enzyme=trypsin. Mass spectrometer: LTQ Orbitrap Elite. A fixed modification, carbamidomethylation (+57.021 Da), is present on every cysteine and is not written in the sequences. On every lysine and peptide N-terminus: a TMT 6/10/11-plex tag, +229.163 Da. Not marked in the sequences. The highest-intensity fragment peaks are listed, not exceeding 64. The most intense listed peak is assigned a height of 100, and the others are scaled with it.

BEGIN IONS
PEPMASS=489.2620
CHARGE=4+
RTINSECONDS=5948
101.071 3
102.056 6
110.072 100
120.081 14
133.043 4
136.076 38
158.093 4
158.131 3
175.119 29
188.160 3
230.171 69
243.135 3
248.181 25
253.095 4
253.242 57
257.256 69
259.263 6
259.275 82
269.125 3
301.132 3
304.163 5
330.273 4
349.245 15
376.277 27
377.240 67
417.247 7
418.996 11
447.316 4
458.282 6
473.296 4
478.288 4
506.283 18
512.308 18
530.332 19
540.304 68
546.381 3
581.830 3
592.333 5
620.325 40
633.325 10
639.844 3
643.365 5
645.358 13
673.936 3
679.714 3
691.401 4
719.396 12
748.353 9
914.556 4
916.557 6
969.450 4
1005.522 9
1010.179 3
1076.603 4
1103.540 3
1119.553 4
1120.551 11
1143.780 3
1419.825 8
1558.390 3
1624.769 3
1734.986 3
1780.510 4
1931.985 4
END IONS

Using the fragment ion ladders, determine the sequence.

Precursor: m/z 489.2620; charge: 4+; neutral mass: 1953.019 Da.

y series read C-terminus first; origin at water plus a proton (19.018):
y1 175.119: +156.101 = R
y2 304.163: +129.044 = E
y3 417.247: +113.084 = L/I
y4 530.332: +113.085 = L/I
y5 645.358: +115.026 = D
Remaining mass between the last y ion and MH+: 1308.67 = an unassigned stretch

Starting from a proton (1.007), the b series reads from the N-terminus:
b1 377.240: +376.233 = F with the terminal +229.16
b2 540.304: +163.064 = Y

Joining the ladders at b 540.304 and y 645.358: 769.37 = an unassigned stretch

From these steps alone: FY[769.37 Da]DLLER. I and L are not distinguished.

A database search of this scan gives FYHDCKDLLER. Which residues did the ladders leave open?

Gap 769.37 -> HDC(+57.02)K(+229.16) (769.374)
Whole peptide: calculated 1953.018 Da, measured 1953.019.

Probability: 99%
Identified fragments: y1 at 175.119, y2 at 304.163, y3 at 417.247, y4 at 530.332, y5 at 645.358, y7++ at 581.830, b1 at 377.240, b2 at 540.304, y1-NH3 at 158.093, a1 at 349.245, a2 at 512.308, LE internal at 243.135, HD internal at 253.095, YH internal at 301.132, KD internal at 473.296, DCK internal at 633.325, DCKD internal at 748.353, imm E at 102.056, imm H at 110.072, imm F at 120.081, imm C(cam) at 133.043, imm Y at 136.076, whole tag at 230.171